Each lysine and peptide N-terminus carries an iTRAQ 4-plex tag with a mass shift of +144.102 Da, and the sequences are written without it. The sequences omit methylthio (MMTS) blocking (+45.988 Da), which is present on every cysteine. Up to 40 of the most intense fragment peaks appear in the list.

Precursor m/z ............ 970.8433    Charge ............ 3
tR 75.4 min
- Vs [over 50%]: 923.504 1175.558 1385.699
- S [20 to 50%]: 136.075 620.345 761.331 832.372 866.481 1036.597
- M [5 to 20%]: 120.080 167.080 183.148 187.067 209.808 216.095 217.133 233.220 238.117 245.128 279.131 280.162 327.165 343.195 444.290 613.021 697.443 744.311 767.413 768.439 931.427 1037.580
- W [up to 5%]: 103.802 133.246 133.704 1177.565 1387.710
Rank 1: LGSFAFVGLPSAAYPIPFVAPGEESSR [90%]
Theoretical neutral mass: 2909.5085 Da
Explained intensity: 76%
Residues whose order the peaks leave open: L1-A5, P10-Y14, P15-I16, P17-F18, P21-R27
Peak assignments:
- y11, 1175.558
- b8, 923.504
- y13, 1385.699
- b9, 1036.597
- y7, 761.331
- y8, 832.372
- b5, 620.345
- b7, 866.481
- immonium Y, 136.075
- b6, 767.413
- y9, 931.427
- immonium F, 120.080
- int PF-CO, 217.133
- int PF, 245.128
- y7-NH3, 744.311
- int PSAA, 327.165

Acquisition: Species in the dataset: Triticum aestivum and Triticum turgidum subsp. durum. Recorded for this sample: material: wholemeal flour (grain); extract: total extractable protein (50% 1-propanol, Tris-HCl, DTT), tryptic peptides; itraq mix: control cultivar (114, 116) and ATI-silenced line (115, 117). Protein digestion was performed with trypsin. Analysis was carried out on Q Exactive HF.